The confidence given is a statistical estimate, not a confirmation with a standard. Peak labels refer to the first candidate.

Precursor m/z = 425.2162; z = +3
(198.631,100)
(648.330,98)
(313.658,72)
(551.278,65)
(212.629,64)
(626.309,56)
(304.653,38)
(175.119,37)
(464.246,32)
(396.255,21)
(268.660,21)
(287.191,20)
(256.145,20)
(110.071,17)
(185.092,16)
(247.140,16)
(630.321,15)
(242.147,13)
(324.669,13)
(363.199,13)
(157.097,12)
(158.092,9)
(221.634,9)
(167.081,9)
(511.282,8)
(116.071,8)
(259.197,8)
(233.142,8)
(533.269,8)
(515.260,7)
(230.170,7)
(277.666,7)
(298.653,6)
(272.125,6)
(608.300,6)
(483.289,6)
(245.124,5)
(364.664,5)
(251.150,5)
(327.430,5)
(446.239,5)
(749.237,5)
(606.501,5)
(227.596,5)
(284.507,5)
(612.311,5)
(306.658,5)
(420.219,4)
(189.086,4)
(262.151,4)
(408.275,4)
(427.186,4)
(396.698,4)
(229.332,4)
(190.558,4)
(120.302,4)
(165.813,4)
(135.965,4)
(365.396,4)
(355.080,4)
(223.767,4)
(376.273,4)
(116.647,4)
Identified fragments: 648.330 [y6], 313.658 [b4++], 551.278 [y5], 212.629 [b2++], 626.309 [b4], 304.653 [b4-H2O++], 175.119 [y1], 464.246 [y4], 396.255 [a2], 287.191 [b1], 256.145 [b3++], 110.071 [immonium H], 185.092 [PS internal], 247.140 [b3-H2O++], 630.321 [y6-H2O], 324.669 [y6++], 363.199 [y3], 157.097 [PS-CO internal], 158.092 [y1-NH3], 167.081 [PS-H2O internal], 511.282 [b3], 259.197 [a1], 533.269 [y5-H2O], 230.170 [intact tag], 608.300 [b4-H2O], 483.289 [a3], 245.124 [y2-NH3], 446.239 [y4-H2O], 189.086 [ST internal], 262.151 [y2], 396.698 [b6-H2O++]
Matches:
- [TMT6plex]-GHSDPSTTSR	very strong
Molecular formula: C48[13C]4H85N16[15N]O20
Error: +0.5 ppm
Matched intensity: 72%
Source protein: Receptor-interacting serine/threonine-protein kinase 1 (Ripk1, Q60855)

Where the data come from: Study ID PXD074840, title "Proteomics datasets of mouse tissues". The sample was taken from Mus musculus. Sample details: strain: C57BL/6N; sex: male and female mixed in TMT set. Digestion: trypsin. The measurements used Orbitrap Exploris 240 as the mass spectrometer and HCD for fragmentation.